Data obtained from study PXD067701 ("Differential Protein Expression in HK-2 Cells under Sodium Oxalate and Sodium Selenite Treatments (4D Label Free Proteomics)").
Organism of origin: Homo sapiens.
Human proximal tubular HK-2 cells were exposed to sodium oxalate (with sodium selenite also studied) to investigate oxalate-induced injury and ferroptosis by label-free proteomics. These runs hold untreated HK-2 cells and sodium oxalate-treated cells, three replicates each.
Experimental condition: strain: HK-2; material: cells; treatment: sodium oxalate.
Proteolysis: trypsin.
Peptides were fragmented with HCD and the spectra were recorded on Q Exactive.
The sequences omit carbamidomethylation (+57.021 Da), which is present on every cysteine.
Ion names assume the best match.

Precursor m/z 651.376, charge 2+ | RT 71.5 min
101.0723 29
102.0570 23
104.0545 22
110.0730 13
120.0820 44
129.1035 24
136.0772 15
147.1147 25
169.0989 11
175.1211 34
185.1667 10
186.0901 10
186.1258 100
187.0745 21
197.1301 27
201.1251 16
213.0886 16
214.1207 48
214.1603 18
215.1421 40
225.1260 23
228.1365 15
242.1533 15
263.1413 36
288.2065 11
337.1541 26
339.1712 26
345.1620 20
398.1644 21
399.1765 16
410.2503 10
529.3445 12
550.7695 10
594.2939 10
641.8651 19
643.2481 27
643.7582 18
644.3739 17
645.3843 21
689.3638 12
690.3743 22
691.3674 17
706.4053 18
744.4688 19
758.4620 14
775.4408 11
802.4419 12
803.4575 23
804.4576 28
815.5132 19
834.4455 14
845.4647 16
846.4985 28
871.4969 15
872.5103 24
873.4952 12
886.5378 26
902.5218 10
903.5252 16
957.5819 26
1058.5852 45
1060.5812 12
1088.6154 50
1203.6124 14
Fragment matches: 104.0545 is immonium M; 129.1035 is y1-H2O; 147.1147 is y1; 186.1258 is a2; 214.1207 is b2; 345.1620 is b3; 399.1765 is b4-NH3; 744.4688 is y7; 815.5132 is y8; 886.5378 is y9; 957.5819 is y10; 1088.6154 is y11
Call: NVMAAASIANIVK [99%]
PTMs: none; Chemical formula: C56H100N16O17S; Calculated monoisotopic mass: 1300.7173 Da; Explained intensity: 28%; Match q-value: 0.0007; Protein's organism: Homo sapiens; Peptide ends: one end was not made by the enzyme; Residues whose order the peaks leave open: N1-V2, S7-V12